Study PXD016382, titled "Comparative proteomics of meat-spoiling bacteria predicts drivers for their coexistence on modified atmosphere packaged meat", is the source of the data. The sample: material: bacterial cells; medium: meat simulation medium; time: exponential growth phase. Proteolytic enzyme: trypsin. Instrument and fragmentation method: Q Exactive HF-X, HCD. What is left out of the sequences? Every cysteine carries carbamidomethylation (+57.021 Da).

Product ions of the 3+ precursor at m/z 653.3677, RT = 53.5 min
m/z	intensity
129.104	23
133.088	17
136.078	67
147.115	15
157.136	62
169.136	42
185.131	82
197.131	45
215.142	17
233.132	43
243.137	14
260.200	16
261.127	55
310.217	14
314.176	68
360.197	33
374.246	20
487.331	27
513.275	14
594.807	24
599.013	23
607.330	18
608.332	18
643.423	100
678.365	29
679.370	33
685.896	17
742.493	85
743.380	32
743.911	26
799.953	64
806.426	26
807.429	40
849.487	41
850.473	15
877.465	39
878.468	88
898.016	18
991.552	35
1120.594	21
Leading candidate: YPVIDGDKDNVVGVLNLK (99%)
PTMs: none
Elemental formula: C88H144N22O28
Mass error: +14.9 ppm
Matched intensity: 51%
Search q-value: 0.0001
From protein: Putative magnesium efflux pump (yhdP, A0A2X0RRQ0)
Organism: Brochothrix thermosphacta
Precursor neutral mass: 1957.081 Da
Order taken from the database: I4-D5, G6-V11, G13-V14
Ion assignments: y6 at 643.423, y7 at 742.493, imm Y at 136.078, y15++ at 799.953, b2 at 261.127, internal-PV at 197.131, a2 at 233.132, internal-PV-CO at 169.136, y16++ at 849.487, b3 at 360.197, y4 at 487.331, y1-H2O at 129.104, y17+++ at 599.013, y3 at 374.246, y17++ at 898.016, y13++ at 685.896, y2 at 260.200, y1 at 147.115, internal-PVI at 310.217
Likely co-fragmented peptide: ALEIAQAADFVR, 2+, precursor 652.36. Ions: b2 at 185.131, b3 at 314.176, y5 at 607.330, y6 at 678.365, y7 at 806.426, y8 at 877.465